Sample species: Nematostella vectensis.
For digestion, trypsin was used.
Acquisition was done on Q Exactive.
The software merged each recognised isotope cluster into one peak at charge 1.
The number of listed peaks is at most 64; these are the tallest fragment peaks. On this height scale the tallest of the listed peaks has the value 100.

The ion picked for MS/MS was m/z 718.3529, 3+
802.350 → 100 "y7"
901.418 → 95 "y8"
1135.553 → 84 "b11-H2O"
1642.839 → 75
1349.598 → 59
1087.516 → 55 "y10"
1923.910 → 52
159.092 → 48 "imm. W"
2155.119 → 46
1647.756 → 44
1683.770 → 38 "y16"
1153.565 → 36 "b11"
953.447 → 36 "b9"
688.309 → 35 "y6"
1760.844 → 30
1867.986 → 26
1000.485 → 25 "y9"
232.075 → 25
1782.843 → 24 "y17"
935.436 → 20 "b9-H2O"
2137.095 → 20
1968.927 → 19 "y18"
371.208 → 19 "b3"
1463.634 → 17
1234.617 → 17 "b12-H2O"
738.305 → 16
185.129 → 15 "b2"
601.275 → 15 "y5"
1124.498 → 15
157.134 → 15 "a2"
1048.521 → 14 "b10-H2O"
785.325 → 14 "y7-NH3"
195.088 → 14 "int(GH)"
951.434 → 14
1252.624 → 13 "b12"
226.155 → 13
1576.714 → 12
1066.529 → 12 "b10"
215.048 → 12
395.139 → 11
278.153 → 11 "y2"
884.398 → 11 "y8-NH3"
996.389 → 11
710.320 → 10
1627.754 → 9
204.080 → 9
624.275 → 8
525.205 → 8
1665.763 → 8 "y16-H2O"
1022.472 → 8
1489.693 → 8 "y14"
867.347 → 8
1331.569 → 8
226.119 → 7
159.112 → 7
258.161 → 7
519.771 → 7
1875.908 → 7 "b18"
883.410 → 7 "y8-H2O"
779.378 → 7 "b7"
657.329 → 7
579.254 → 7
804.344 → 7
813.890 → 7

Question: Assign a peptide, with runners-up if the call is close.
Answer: LAWVGHDSSISVVNSGHEMK 99%

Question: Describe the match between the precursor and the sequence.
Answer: Expected m/z 718.3530; deviation -0.1 ppm.

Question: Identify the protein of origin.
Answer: Actin-related protein 2/3 complex subunit (NEMVEDRAFT_v1g236117, A7SZA7), residues 222 to 241.